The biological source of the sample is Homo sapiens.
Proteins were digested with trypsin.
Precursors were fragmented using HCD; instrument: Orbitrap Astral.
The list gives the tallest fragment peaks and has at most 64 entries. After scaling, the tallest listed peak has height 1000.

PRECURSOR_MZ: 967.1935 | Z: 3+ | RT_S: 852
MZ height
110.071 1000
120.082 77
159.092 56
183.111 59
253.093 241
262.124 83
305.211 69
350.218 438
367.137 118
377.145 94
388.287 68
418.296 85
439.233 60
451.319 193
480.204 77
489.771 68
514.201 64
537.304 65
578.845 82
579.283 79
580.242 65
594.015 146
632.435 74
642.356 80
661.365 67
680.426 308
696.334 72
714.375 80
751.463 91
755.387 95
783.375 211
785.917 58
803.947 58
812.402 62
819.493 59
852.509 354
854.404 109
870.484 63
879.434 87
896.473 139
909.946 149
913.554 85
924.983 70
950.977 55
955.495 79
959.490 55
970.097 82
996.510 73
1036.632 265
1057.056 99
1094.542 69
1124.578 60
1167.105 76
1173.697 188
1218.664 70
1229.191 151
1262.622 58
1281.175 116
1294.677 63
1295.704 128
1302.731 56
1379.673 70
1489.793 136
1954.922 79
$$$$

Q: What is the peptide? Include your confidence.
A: VIHDNFGIVEGLMTTVHAITATQK[TMTpro], confident

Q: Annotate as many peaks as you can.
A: y1 (451.319), y3 (680.426), y4 (751.463), y5 (852.509), y7 (1036.632), y8 (1173.697), y22^3 (896.473), b3 (350.218), b5 (579.283), b7 (783.375), b10 (1124.578), b12 (1294.677), b8-NH3 (879.434), a7 (755.387), int. HD (253.093), int. HDN (367.137), int. DNF (377.145), int. TTVH (439.233), int. HDNF (514.201), imm(H) (110.071), imm(F) (120.082), whole tag (305.211)